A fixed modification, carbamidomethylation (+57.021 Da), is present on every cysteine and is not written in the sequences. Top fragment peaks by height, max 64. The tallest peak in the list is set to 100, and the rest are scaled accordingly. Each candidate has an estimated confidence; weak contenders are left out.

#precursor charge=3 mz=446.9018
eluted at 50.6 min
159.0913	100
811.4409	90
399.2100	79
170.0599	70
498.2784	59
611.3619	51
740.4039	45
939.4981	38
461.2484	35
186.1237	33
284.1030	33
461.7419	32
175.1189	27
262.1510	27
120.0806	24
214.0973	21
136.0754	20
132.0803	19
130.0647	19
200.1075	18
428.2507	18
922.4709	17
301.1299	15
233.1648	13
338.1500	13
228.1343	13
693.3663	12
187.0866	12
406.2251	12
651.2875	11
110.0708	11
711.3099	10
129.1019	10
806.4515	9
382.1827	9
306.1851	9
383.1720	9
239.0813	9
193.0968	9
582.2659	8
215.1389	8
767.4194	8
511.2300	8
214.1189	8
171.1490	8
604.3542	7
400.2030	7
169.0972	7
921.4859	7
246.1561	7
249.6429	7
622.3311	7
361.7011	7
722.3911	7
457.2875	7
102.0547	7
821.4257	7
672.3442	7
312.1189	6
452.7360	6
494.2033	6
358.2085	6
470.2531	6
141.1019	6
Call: WNVQAELVHSR
How sure: 0.99
Formula: C59H91N19O17 | Calculated monoisotopic mass: 1337.6840 Da | Mass error: -0.3 ppm | Bonds covered: 9 of 10 | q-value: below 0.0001 | Protein: Chlorophyll a-b binding protein, chloroplastic (lhaB, Q41038) | Protein's organism: Pisum sativum | Neutral mass: 1337.684 Da
Peak identities: 159.0913: immonium W, 811.4409: y7, 399.2100: y3, 498.2784: y4, 611.3619: y5, 740.4039: y6, 939.4981: y8, 461.2484: y8-H2O++, 186.1237: internal-NV-CO, 284.1030: b2-NH3, 461.7419: y8-NH3++, 175.1189: y1, 262.1510: y2, 200.1075: y3++, 922.4709: b8-H2O, 301.1299: b2, 228.1343: internal-VQ, 406.2251: y7++, 110.0708: immonium H, 711.3099: b6-NH3, 306.1851: y5++, 383.1720: b3-NH3, 582.2659: b5-NH3, 511.2300: b4-NH3, 214.1189: internal-NV, 921.4859: y8-H2O, 249.6429: y4++, 361.7011: y6-H2O++, 722.3911: y6-H2O, 102.0547: immonium E, 470.2531: y8++

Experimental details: The sample derives from Lathyrus oleraceus. The digesting enzyme was trypsin. Spectrometer: Orbitrap Eclipse.